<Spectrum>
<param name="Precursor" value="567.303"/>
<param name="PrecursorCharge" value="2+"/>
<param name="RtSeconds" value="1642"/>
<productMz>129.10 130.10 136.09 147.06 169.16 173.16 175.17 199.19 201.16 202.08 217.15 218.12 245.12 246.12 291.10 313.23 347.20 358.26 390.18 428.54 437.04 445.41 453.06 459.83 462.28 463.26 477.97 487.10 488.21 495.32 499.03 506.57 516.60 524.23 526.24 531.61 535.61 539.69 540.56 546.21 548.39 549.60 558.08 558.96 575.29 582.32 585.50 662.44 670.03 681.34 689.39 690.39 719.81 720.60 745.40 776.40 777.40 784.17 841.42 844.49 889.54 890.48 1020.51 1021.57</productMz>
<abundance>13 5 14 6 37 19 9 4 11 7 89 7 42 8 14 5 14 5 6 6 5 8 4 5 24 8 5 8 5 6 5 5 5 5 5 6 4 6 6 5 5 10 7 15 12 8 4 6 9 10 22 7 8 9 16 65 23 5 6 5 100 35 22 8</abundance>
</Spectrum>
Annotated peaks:
m/z 175.17: y1
m/z 347.20: y3
m/z 462.28: y4
m/z 575.29: y5
m/z 689.39: y6
m/z 776.40: y7
m/z 889.54: y8
m/z 1020.51: y9
m/z 245.12: b2
m/z 358.26: b3
m/z 841.42: b8-NH3
m/z 217.15: a2
m/z 463.26: y4 isotope
m/z 690.39: y6 isotope
m/z 777.40: y7 isotope
m/z 890.48: y8 isotope
m/z 1021.57: y9 isotope
Rank 1: IMLSNIN[Deamidated]ATR 98%
Modifications: deamidation on N7
Theoretical neutral mass: 1132.5910 Da
Intensity explained: 57%
Protein match: cellulase (Ccel_0428, B8I5Z4)
Protein's organism: Ruminiclostridium cellulolyticum
Observed mass: 1132.591 Da

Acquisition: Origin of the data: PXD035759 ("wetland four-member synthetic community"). Cell pellets lysed in SDS/DTT buffer at 60 °C, TCA/acetone precipitation, filter-aided sample preparation with Trypsin/LysC digestion; 2D-LC-MS/MS, label-free, on an Orbitrap instrument. Cleavage enzyme: trypsin. Mass spectrometer LTQ Orbitrap Elite, fragmentation HCD. Low-resolution MS/MS; allow 0.5 m/z on fragment masses.